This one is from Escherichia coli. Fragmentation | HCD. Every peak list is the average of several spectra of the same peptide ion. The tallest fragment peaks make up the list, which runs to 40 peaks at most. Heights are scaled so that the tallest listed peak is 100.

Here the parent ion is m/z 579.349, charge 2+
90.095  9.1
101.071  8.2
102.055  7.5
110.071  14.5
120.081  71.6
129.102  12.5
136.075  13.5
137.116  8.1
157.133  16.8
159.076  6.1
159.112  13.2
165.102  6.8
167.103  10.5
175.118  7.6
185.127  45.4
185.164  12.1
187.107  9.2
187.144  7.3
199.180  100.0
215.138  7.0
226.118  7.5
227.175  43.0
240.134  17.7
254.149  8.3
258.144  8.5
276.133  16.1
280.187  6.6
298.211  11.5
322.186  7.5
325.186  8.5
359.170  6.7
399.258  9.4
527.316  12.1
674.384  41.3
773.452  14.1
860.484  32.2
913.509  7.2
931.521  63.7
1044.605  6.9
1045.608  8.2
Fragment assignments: {"immonium Q": 101.071, "immonium F": 120.081, "AS internal": 159.076, "SV-CO internal": 159.112, "y1": 185.127, "SV internal": 187.107, "TL-CO internal": 187.144, "a2": 199.180, "TL internal": 215.138, "b2": 227.175, "ASV-H2O internal": 240.134, "ASV internal": 258.144, "FQ internal": 276.133, "b3": 298.211, "y3": 399.258, "y4": 527.316, "y5": 674.384, "y6": 773.452, "b8": 860.484, "y8-H2O": 913.509, "y8": 931.521, "y9": 1044.605, "y9+i": 1045.608}
Match: LLASVFQTLR(+10)
Match probability: 0.99
Theoretical neutral mass: 1156.6844 Da
Protein match: Tryptophan biosynthesis protein TrpCF (trpC, P00909)
Location: 442-451
Protein's organism: Escherichia coli